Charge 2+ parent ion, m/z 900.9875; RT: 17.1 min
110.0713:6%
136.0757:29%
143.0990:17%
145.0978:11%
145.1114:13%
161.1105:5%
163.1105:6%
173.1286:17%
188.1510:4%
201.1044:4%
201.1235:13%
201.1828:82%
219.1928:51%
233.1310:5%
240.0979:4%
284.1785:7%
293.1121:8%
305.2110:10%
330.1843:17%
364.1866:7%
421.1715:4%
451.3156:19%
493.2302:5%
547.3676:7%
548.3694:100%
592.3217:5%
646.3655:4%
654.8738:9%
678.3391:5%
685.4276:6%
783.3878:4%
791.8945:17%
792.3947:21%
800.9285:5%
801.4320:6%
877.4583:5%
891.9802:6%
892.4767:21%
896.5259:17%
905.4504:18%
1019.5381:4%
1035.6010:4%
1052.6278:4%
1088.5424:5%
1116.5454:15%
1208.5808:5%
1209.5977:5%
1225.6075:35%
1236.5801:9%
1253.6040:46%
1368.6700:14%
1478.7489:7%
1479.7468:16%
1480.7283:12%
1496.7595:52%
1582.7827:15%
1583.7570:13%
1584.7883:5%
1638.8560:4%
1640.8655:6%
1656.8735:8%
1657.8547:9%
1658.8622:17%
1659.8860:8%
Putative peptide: SLYEQQRPNHPK(itraq8)
Confidence in the match: confident
Molecular formula: C72[13C]7H125N24[15N]O23; Calculated mass: 1799.9585 Da; Mass error: +1.1 ppm; Matched intensity: 46%; Cleavages seen: 8 of 11; Observed mass: 1799.960 Da
Fragment annotation:
immonium H 110.0713
immonium Y 136.0757
a2 173.1286
b2 201.1235
whole tag 305.2110
b3 364.1866
int(YEQ) 421.1715
y1 451.3156
b4 493.2302
y2 548.3694
y8-NH3++ 646.3655
y8++ 654.8738
y3 685.4276
y10++ 800.9285
y10++ M+1 801.4320
a7 877.4583
parent-H2O++ 891.9802
parent-NH3++ 892.4767
y5 896.5259
b7 905.4504
y6-NH3 1035.6010
y6 1052.6278
a9 1088.5424
b9 1116.5454
a10 1225.6075
b10-NH3 1236.5801
b10 1253.6040

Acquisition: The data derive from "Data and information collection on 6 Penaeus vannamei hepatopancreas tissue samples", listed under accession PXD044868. The specimen is from Penaeus vannamei. Sample conditions: material: hepatopancreas; treatment: white spot syndrome virus infection; time: 12 h post infection. Digestion of the proteins employed trypsin. Analysis was carried out on Q Exactive HF.